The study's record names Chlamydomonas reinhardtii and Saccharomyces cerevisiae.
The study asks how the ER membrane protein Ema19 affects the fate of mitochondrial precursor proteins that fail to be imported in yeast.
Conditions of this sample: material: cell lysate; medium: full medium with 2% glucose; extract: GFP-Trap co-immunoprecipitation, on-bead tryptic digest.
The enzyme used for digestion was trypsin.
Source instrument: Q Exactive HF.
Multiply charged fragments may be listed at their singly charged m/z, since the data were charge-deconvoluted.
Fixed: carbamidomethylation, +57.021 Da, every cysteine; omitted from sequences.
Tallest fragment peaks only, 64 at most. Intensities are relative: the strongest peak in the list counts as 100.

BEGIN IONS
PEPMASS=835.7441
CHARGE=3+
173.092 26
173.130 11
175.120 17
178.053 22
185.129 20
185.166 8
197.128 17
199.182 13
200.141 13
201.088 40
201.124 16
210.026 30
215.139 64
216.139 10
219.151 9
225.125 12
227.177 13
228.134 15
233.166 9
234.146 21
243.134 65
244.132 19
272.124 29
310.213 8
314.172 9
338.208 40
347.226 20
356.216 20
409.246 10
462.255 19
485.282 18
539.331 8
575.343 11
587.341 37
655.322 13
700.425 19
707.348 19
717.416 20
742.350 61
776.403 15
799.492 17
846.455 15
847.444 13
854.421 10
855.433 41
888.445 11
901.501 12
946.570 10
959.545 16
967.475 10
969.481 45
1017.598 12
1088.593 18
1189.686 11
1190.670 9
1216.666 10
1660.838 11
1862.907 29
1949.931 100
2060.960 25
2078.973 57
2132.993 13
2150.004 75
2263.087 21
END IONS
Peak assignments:
m/z 234.146: y2 +SK
m/z 347.226: y3 +I
m/z 462.255: y4 +D
m/z 575.343: y5 +L
m/z 717.416: y7 +AA
m/z 846.455: y8 +E
m/z 959.545: y9 +L
m/z 1088.593: y10 +E
m/z 1216.666: y11 +K
m/z 1660.838: y15
m/z 888.445: y16^2+ +D
m/z 1862.907: y17 +S
m/z 1949.931: y18 +S
m/z 2078.973: y19 +E
m/z 2150.004: y20 +A
m/z 2263.087: y21 +L
m/z 243.134: b2 +EL
m/z 356.216: b3 +L
m/z 2060.960: y19-H2O
m/z 2132.993: y20-NH3
m/z 225.125: b2-H2O
m/z 338.208: b3-H2O
m/z 409.246: b4-H2O
m/z 215.139: a2
m/z 173.092: internal AE-CO
m/z 173.130: internal IS-CO
m/z 185.129: internal LA
m/z 199.182: internal LL-CO
m/z 201.088: internal AE
m/z 201.124: internal IS
m/z 227.177: internal LL
m/z 272.124: internal EAA
m/z 314.172: internal LAE
Top candidate: ELLAESSDDNNTKELEAALDISK, very strong, 99%
PTMs: none | Chemical formula: C104H173N27O44 | Monoisotopic mass: 2504.2130 Da | Mass error: -1.0 ppm | Explained intensity: 61% | Bonds covered: 16 of 22 | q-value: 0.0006 | From protein: Cell division control protein 24 (CDC24, P11433) | Organism: Saccharomyces cerevisiae | Observed mass: 2504.210 Da